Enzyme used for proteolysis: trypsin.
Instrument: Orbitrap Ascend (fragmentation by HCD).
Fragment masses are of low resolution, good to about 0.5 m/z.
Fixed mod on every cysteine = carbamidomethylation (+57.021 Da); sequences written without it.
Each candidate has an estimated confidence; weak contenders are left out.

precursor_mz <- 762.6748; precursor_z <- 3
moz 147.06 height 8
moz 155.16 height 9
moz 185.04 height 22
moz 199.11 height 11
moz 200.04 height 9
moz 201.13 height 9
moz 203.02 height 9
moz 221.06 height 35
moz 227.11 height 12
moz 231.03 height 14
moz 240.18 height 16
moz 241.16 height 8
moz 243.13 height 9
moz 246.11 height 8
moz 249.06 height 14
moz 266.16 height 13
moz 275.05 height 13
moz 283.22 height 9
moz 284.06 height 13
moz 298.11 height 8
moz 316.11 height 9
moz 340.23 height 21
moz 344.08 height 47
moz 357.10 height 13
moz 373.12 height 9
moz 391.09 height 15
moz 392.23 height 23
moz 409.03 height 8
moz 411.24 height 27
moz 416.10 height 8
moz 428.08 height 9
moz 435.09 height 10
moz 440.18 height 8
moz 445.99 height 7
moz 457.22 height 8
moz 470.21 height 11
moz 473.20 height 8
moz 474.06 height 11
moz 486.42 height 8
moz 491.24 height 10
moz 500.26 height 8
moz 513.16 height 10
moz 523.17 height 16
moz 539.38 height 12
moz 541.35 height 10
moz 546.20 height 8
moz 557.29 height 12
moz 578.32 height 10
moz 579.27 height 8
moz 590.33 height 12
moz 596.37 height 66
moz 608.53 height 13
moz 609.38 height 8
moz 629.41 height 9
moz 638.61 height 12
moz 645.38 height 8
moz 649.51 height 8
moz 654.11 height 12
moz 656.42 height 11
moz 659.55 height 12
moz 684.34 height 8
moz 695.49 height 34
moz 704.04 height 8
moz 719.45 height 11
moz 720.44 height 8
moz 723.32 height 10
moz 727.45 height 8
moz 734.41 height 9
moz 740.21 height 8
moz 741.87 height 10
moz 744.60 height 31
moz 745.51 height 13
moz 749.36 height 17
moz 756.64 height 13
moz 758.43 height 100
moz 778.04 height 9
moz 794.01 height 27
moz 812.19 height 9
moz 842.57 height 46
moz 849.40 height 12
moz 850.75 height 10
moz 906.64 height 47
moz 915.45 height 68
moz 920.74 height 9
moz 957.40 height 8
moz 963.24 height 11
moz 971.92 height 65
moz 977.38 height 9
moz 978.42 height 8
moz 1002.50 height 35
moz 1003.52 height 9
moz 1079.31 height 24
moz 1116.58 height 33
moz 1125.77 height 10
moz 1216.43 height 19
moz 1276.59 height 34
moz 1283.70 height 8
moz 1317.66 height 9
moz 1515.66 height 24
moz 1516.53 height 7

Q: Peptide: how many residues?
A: 20 residues long.

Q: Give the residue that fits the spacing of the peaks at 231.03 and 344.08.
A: Between the peaks lies a gap of 113.05, matching leucine or isoleucine (L/I), for which the residue mass is 113.08.

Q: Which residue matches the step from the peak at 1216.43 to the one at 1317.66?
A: The match is threonine (T): gap 101.23, residue mass 101.05.

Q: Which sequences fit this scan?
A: DDIIENAPTTHTEEYSGEEK[+8.0142]
Certainty: 0.99

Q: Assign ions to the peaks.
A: y1 155.16, y2 284.06, y4 470.21, y5 557.29, y7 849.40, y9 1079.31, y10 1216.43, y11 1317.66, y11^2 659.55, y13 1515.66, y13^2 758.43, y14^2 794.01, y15^2 850.75, y16^2 915.45, y17^2 971.92, b2 231.03, b3 344.08, b4 457.22, b13^2 719.45, y2-18 266.16, a2 203.02, a3 316.11, precursor-18^3 756.64, y13 isotope 1516.53

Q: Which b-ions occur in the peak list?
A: b2, b3, b4 and b13.

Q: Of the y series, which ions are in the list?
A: y1, y2, y4, y5, y7, y9, y10, y11, y13, y14, y15, y16 and y17.